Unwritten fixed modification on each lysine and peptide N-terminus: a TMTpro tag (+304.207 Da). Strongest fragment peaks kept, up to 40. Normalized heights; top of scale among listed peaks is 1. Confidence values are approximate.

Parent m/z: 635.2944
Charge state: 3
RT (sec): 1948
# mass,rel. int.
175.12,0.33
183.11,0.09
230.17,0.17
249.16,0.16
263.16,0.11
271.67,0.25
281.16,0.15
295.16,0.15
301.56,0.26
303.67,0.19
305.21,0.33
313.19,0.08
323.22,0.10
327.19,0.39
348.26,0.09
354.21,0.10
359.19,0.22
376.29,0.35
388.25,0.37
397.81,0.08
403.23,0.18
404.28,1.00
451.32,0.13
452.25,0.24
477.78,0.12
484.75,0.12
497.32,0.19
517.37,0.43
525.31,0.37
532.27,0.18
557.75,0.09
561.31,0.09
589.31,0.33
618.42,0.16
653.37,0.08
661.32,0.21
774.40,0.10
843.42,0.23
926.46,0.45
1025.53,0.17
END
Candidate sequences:
1. M[Oxidation]HQVM[Oxidation]S[Phospho]IEEVER | 0.99
Chemical formula: C69[13C]7H128N19[15N]2O29PS2
Calculated monoisotopic mass: 1902.8541 Da
Bonds covered: 8 of 11
From protein: Charged multivesicular body protein 6 (Chmp6, P0C0A3)
Observed mass: 1902.861 Da
Stretches of unproven order: V4-S6, V10-E11
Assignments: 175.12 y1, 295.16 b2++, 305.21 tag ion, 359.19 b3++, 403.23 y3, 452.25 b1, 525.31 b2-CH4SO, 532.27 y4, 561.31 a2, 589.31 b2, 653.37 b3-CH4SO, 661.32 y5, 774.40 y6, 843.42 y7-H3PO4

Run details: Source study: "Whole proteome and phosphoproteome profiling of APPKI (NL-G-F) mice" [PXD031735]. Biological source: Mus musculus. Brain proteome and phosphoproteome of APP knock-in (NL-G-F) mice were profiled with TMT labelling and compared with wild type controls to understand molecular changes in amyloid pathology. Experimental condition: material: brain. Enzymatic digestion was performed using trypsin. Fragmentation: HCD; instrument: Q Exactive HF.